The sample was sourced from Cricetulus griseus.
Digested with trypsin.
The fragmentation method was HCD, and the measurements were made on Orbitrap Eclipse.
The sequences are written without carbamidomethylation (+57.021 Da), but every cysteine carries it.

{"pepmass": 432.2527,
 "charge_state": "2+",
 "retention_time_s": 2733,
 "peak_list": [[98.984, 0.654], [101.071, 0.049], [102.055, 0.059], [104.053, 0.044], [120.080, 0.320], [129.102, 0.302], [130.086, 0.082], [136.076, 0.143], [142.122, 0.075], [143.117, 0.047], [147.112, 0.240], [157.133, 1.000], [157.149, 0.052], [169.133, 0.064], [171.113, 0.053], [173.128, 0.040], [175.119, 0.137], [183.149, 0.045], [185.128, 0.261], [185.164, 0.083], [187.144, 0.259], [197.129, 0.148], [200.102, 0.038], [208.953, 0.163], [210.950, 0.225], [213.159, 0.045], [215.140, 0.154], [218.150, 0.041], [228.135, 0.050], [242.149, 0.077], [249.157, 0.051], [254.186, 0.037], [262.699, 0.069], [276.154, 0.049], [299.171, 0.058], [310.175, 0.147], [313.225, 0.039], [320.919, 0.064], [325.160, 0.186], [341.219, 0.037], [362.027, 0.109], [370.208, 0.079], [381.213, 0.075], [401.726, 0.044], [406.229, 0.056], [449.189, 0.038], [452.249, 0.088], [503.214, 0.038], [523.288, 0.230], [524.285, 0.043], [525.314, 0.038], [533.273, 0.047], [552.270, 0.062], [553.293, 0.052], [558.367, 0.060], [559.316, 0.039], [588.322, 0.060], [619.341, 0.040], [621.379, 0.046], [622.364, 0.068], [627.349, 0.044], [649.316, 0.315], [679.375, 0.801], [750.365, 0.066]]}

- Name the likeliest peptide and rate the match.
  ALGVAAAYK
Match confidence: 99%

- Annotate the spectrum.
  129.102 (y1-H2O), 130.086 (y1-NH3), 136.076 (immonium Y), 147.112 (y1), 157.133 (a2), 185.128 (b2), 228.135 (int. GVA), 242.149 (b3), 299.171 (int. GVAA), 310.175 (y2), 313.225 (a4), 341.219 (b4), 381.213 (y3), 452.249 (y4), 523.288 (y5), 679.375 (y7)